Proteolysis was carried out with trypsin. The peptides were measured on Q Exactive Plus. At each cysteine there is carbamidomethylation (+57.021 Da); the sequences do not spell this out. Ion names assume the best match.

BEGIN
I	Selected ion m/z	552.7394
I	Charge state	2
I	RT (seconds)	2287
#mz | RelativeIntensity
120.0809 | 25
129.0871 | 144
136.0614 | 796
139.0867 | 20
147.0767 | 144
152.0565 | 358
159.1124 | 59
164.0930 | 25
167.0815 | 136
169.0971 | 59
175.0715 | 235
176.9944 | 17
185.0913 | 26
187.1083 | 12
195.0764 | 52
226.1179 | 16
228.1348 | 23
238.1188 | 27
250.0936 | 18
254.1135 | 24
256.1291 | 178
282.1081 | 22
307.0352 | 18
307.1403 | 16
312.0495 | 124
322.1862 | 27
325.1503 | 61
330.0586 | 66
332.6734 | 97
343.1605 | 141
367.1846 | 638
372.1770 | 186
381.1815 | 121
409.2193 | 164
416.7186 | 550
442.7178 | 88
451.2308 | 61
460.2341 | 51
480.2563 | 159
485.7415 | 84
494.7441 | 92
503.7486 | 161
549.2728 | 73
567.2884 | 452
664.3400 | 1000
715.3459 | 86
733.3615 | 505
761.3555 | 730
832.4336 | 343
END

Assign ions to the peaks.
imm F	120.0809
a2	147.0767
internal SV-CO	159.1124
internal PS-H2O	167.0815
internal SV-H2O	169.0971
b2	175.0715
internal PS	185.0913
internal SV	187.1083
b3-H2O	256.1291
y2	322.1862
y6++	332.6734
b4-H3PO4	343.1605
y7-H3PO4++	367.1846
y3	409.2193
y8-H3PO4++	416.7186
y9-H3PO4++	460.2341
y4	480.2563
parent-H3PO4++	503.7486
y5-H2O	549.2728
y5	567.2884
y6	664.3400
y7-H3PO4	733.3615
y8-H3PO4	832.4336

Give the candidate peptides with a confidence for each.
  SSVS(+79.97)PSASFR (0.99)

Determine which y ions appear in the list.
y2, y3, y4, y5 and y6.